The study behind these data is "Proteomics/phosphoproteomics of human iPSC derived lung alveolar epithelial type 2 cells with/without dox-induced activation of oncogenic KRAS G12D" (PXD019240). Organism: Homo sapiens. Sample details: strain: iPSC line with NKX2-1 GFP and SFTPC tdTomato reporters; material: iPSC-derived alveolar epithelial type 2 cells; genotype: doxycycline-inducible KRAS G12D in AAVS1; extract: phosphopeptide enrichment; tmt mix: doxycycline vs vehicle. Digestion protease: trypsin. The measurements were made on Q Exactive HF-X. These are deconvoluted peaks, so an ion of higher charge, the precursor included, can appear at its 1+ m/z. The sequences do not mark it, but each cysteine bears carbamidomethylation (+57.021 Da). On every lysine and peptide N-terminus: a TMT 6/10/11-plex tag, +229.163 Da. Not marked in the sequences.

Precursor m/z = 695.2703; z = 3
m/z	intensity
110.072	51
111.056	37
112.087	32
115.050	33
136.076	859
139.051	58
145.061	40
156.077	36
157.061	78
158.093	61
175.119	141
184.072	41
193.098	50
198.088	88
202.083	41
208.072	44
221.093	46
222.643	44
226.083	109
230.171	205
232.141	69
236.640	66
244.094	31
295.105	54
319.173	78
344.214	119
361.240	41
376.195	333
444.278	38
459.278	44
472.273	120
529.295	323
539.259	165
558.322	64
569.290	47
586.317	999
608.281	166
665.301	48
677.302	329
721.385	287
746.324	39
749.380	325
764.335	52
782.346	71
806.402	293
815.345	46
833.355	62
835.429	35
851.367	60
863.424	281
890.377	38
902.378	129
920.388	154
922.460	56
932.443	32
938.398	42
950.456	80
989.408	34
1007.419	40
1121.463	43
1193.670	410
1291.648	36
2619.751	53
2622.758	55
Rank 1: NQGGYGGSSS(ph)SSS(ph)YGSGR
Match probability: 0.55
Also possible: NQGGYGGSS(ph)SSSS(ph)YGSGR (0.25)
Same sequence; the site is what is uncertain.
Interpreted peaks under the best match: 112.087 immonium R-NH3, 115.050 GG internal, 136.076 immonium Y, 145.061 GS internal, 158.093 y1-NH3, 175.119 y1, 184.072 GGS-H2O internal, 193.098 GY-CO internal, 202.083 GGS internal, 221.093 GY internal, 230.171 tag ion, 232.141 y2, 319.173 y3, 344.214 b1, 376.195 y4, 444.278 a2, 472.273 b2, 529.295 b3, 539.259 y5, 558.322 a4, 569.290 b4-NH3, 586.317 b4, 608.281 y6-H3PO4, 721.385 a5, 749.380 b5, 782.346 y8-H3PO4, 806.402 b6, 835.429 a7, 863.424 b7, 922.460 a8, 932.443 b8-H2O, 950.456 b8